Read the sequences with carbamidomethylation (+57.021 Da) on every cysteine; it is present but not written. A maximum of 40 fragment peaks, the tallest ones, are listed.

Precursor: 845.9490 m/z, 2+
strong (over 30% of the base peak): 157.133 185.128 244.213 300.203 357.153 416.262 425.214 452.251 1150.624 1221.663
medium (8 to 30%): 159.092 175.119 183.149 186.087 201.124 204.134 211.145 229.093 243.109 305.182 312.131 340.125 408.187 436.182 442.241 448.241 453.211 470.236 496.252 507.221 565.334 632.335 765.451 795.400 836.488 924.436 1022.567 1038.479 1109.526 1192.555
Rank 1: AGNNIAGAWASLLFTGK
Est. probability: 99%
Elemental formula: C77H119N21O22
Error: -0.2 ppm
Share of listed intensity explained: 58%
Stretches of unproven order: A1-N3, G7-A8, S11-L12, G16-K17
Assignments: 157.133: int(IA-28), 159.092: immonium W, 185.128: int(IA), 201.124: int(SL), 204.134: y2, 229.093: int(NN), 243.109: b3, 305.182: y3, 340.125: b4-17, 357.153: b4, 442.241: a5, 452.251: y4, 453.211: b5-17, 470.236: b5, 565.334: y5, 765.451: y7, 836.488: y8, 1022.567: y9, 1150.624: y11, 1221.663: y12

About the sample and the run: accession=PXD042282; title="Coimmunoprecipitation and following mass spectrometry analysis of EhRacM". Organism of origin: Entamoeba histolytica HM-1:IMSS. Experimental condition: strain: HM-1:IMSS; material: trophozoites; genotype: empty vector (pEhEx-HA mock); treatment: DSP crosslinking; medium: BIS medium; extract: anti-HA co-immunoprecipitation eluate. Digested with trypsin. Data acquired on Orbitrap Fusion Lumos.